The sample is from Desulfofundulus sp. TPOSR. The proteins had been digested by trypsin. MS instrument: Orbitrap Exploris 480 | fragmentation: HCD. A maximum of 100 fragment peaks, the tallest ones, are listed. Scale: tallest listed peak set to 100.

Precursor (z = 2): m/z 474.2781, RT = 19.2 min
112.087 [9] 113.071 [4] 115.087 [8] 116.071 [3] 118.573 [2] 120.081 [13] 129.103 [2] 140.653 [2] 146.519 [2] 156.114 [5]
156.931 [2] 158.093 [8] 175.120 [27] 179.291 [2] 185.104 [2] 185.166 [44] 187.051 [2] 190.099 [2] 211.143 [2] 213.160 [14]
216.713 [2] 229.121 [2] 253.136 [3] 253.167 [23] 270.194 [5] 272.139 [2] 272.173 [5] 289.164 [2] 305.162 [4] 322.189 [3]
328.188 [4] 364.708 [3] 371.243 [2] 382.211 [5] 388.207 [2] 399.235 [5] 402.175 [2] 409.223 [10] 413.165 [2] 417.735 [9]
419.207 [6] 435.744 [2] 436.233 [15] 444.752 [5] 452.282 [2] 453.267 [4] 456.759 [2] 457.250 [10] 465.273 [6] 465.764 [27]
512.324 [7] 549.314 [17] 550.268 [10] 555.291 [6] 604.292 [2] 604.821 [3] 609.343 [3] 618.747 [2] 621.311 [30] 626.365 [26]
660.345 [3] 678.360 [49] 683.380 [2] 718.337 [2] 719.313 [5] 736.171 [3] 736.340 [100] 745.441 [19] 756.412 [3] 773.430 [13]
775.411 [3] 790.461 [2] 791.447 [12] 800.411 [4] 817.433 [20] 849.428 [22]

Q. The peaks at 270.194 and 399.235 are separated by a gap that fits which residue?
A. The match is glutamate (E): gap 129.041, residue mass 129.043.

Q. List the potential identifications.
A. LRELNFR
Probability: 99%

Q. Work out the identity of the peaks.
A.
y1 175.120
y2 322.189
y3 436.233
y4 549.314
y5 678.360
y6^2 417.735
b2 270.194
b3 399.235
b4 512.324
b5 626.365
b6 773.430
y1-17 158.093
y2-17 305.162
y3-17 419.207
y5-18 660.345
y6-17 817.433
y6-17^2 409.223
b2-17 253.167
b3-17 382.211
b5-17 609.343
b6-17 756.412
a3 371.243
a6 745.441
p-18^2 465.273
p-17^2 465.764
Imm-R-17 112.087
Imm-F 120.081
Further peaks fit a co-eluting peptide: VLDANFNR [z=2] - b2 213.160, y2 289.164, b3 328.188, y5 621.311, y6 736.340, y7 849.428